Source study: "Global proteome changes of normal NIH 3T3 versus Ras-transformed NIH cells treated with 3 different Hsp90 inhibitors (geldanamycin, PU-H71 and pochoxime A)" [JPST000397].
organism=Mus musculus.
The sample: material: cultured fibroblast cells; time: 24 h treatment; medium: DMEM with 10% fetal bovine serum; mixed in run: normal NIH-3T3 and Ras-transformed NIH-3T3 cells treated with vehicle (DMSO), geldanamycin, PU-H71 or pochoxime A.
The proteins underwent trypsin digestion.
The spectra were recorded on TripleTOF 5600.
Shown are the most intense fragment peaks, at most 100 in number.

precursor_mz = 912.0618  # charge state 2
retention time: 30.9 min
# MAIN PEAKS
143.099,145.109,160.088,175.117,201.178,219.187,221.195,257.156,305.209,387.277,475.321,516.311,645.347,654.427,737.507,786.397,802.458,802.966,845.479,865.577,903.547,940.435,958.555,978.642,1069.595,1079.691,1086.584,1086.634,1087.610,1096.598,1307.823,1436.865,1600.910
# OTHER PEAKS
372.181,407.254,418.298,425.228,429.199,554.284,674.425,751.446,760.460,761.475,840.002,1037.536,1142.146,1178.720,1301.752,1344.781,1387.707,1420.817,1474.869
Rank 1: (itraq8)-K(itraq8)QITVEELVR
Estimated confidence: confident
Lower-ranked matches: none found
Calculated mass: 1822.1138 Da
Precursor error: -2.6 ppm
Explained intensity: 39%
Cleavages seen: 8 of 9
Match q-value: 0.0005
Species: Mus musculus
Measured neutral mass: 1822.109 Da
Peak labels: 175.117 = y(1) | 257.156 = y(2)-NH3 | 387.277 = y(3) | 516.311 = y(4) | 645.347 = y(5) | 737.507 = b(1) | 845.479 = y(7) | 865.577 = b(2) | 903.547 = p-NH3 2+ | 958.555 = y(8) | 978.642 = b(3) | 1069.595 = y(9)-NH3 | 1079.691 = b(4) | 1086.634 = y(9) | 1307.823 = b(6) | 1436.865 = b(7)